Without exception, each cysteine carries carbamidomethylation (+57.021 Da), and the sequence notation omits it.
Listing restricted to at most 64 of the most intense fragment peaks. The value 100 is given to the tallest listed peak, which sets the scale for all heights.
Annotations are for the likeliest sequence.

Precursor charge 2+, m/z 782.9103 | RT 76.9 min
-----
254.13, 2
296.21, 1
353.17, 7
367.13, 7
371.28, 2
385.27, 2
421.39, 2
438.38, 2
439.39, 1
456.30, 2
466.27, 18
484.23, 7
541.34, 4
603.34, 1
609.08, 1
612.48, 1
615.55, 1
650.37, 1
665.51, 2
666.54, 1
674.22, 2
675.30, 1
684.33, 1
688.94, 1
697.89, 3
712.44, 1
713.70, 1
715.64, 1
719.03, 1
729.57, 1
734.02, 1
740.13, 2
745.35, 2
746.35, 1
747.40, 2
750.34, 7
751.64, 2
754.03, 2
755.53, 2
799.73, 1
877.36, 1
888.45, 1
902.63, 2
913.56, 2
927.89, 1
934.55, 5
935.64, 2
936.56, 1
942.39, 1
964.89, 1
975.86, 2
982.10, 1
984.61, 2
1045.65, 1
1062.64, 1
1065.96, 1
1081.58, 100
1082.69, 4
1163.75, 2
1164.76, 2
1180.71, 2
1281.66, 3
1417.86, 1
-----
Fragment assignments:
750.34,y6
913.56,y7 +Y
1081.58,y9 +PA
541.34,y9(2+)
1180.71,y10 +V
1281.66,y11 +T
697.89,y12(2+) +I
747.40,y13(2+) +V
385.27,b4
484.23,b5 +V
367.13,b4-H2O
466.27,b5-H2O
934.55,a9
1082.69,y9 M+1
Sequence: AVITVPAYFDNAQR, probability 80% / none of these, probability 20%
Precursor neutral mass: 1563.806 Da

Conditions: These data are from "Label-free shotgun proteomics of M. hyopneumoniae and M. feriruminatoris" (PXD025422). Species listed for the study: Mesomycoplasma hyopneumoniae 232 and Mycoplasma feriruminatoris. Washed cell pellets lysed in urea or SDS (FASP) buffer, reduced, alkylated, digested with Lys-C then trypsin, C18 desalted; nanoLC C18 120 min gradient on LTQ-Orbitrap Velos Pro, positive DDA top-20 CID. Sample conditions: strain: 232; material: cells; medium: Hayflick medium without glucose with 0.5% sodium pyruvate; time: 48 h growth. Digestion enzyme: trypsin. MS/MS on LTQ Orbitrap Velos, fragmentation by CID. MS2 resolution: low (0.5 m/z tolerance).